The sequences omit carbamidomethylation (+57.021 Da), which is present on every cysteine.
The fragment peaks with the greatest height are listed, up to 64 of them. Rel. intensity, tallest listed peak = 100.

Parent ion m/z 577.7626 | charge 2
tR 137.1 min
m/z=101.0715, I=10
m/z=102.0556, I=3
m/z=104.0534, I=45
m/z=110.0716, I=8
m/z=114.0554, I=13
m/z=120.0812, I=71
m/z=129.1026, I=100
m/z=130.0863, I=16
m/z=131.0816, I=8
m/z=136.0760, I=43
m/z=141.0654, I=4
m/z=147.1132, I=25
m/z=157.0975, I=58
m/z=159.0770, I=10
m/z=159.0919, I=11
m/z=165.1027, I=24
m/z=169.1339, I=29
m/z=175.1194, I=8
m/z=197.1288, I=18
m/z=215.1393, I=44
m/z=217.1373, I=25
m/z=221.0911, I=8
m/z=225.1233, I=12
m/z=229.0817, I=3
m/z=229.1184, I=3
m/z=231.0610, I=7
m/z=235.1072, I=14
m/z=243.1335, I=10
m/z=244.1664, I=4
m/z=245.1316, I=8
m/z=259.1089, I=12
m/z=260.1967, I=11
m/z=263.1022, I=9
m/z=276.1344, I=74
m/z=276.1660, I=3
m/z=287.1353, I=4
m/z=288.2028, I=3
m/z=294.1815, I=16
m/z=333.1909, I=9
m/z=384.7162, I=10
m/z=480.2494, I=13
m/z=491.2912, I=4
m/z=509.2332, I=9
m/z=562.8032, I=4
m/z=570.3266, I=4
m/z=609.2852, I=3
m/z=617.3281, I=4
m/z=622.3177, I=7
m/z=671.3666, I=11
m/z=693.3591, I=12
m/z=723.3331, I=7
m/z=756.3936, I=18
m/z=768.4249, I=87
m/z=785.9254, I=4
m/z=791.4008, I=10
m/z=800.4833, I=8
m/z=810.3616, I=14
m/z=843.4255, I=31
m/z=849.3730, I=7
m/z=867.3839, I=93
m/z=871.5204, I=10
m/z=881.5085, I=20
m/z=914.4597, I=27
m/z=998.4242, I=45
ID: [Carbamyl]-LMGSNEGEFK (prob. 0.99)
Mods: carbamylation on the N-terminus; Elemental formula: C48H75N13O18S; Cleavages seen: 8 of 9; Source protein: Collagen alpha-1(III) chain (COL3A1, P02461); Protein positions: 1392-1401; Precursor neutral mass: 1153.511 Da; Order not fixed by the main ion series: G7-E8
Annotation: 147.1132 (y1 +K); 294.1815 (y2 +F); 480.2494 (y4 +GE); 609.2852 (y5 +E); 723.3331 (y6 +N); 810.3616 (y7 +S); 867.3839 (y8 +G); 998.4242 (y9 +M); 157.0975 (b1 +[Carbamyl]-L); 130.0863 (y1-NH3); 849.3730 (y8-H2O); 129.1026 (a1); 102.0556 (immonium E); 104.0534 (immonium M); 120.0812 (immonium F)

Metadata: Organism of origin: Homo sapiens. Sample details: material: cell line; strain: TOV112D. Protein digestion was performed with trypsin. The fragmentation method was HCD.